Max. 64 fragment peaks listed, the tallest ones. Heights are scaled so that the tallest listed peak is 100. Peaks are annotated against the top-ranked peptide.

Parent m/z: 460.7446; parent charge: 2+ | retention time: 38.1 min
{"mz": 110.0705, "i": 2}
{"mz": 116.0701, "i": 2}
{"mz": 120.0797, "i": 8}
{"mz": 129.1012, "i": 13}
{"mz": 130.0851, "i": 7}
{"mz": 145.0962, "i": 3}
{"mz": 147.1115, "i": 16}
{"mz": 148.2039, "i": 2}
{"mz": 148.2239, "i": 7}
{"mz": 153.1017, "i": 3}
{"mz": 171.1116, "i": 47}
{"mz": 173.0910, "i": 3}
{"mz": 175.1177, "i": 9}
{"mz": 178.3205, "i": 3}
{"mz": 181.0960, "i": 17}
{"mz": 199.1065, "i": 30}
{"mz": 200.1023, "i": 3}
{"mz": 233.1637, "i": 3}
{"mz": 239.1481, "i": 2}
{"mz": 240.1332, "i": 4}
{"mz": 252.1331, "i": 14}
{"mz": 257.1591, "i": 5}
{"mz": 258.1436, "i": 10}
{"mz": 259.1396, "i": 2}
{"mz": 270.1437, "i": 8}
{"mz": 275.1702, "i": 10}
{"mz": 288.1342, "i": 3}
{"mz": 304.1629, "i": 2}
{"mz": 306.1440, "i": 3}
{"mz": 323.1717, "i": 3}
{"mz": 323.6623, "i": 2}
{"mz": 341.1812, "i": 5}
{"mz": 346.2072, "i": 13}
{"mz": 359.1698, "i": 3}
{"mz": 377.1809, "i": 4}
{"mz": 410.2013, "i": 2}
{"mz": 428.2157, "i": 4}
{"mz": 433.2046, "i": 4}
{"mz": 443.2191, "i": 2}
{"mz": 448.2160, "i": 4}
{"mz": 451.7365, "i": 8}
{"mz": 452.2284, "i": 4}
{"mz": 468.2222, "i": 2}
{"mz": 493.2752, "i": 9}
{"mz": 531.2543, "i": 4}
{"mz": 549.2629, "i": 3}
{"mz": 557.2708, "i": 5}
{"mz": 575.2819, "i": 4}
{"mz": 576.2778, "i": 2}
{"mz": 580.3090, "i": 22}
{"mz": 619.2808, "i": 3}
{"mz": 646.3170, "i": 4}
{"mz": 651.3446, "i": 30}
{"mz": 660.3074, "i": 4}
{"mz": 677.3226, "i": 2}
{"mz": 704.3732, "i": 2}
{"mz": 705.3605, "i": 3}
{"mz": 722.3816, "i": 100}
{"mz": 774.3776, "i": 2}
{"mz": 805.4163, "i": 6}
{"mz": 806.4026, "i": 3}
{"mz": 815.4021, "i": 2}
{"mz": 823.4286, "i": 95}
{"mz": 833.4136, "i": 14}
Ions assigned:
mz,ion
147.11,y1
275.17,y2
346.21,y3
493.28,y4
580.31,y5
651.34,y6
722.38,y7
823.43,y8
199.11,b2
270.14,b3
341.18,b4
428.22,b5
575.28,b6
646.32,b7
774.38,b8
129.10,y1-H2O
130.09,y1-NH3
257.16,y2-H2O
258.14,y2-NH3
704.37,y7-H2O
705.36,y7-NH3
805.42,y8-H2O
806.40,y8-NH3
181.10,b2-H2O
252.13,b3-H2O
323.17,b4-H2O
410.20,b5-H2O
557.27,b6-H2O
171.11,a2
451.74,precursor-H2O++
452.23,precursor-NH3++
145.10,TA-CO internal
173.09,TA internal
200.10,AQ internal
288.13,ASF-H2O internal
306.14,ASF internal
377.18,AASF internal
120.08,immonium F
Peptide: PTAASFAQK
Est. probability: 0.99
Elemental formula: C41H65N11O13
Calculated monoisotopic mass: 919.4763 Da
Precursor error: -1.8 ppm
Order taken from the database: none

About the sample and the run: Species listed for the study: Yarrowia lipolytica and Rhodotorula toruloides. Sample details: strain: IFO0880; material: cells; method: label-free data-dependent acquisition, Orbitrap Fusion Lumos. For digestion, trypsin was used. MS/MS fragmentation: HCD.